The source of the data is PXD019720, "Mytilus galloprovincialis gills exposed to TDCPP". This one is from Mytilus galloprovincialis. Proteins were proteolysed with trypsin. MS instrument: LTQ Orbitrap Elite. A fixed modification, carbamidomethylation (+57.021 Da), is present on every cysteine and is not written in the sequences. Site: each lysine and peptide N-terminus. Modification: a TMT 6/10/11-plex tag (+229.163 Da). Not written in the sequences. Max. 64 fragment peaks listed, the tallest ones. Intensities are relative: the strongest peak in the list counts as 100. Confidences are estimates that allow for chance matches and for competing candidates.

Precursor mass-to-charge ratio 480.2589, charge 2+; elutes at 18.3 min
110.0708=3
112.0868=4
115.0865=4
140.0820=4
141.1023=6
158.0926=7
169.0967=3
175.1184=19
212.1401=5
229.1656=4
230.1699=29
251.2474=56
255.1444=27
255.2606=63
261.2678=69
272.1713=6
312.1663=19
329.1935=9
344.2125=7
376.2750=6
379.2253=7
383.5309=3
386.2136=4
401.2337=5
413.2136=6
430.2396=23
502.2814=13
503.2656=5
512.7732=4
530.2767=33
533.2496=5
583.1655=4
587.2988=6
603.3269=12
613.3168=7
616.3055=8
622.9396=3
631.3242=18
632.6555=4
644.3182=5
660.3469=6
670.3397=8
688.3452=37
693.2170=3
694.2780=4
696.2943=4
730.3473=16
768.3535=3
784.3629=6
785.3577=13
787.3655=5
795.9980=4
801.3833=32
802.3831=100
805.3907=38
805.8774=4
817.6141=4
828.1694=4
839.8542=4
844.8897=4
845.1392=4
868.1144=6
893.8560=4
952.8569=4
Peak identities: y1 +R at 175.1184, y2 +P at 272.1713, y3 +G at 329.1935, y4 +T at 430.2396, y6 +GE at 616.3055, b1 +N at 344.2125, b2 +G at 401.2337, b3 +E at 530.2767, b4 +T at 631.3242, b5 +G at 688.3452, y1-NH3 at 158.0926, y2-NH3 at 255.1444, y3-NH3 at 312.1663, y4-NH3 at 413.2136, b4-H2O at 613.3168, b5-H2O at 670.3397, a3 at 502.2814, a4 at 603.3269, a5 at 660.3469, immonium R-NH3 at 112.0868, tag ion at 230.1699
Match: NGETGPR (99%)
Elemental formula: C36[13C]4H67N12[15N]O14
Backbone bonds with an ion: 6 of 6
Protein: Collagen, type II, alpha (MGAL_10B034337, A0A8B6FD83)
Position in protein: 230-236
Protein's organism: Mytilus galloprovincialis
Precursor neutral mass: 958.503 Da
Residues whose order the peaks leave open: none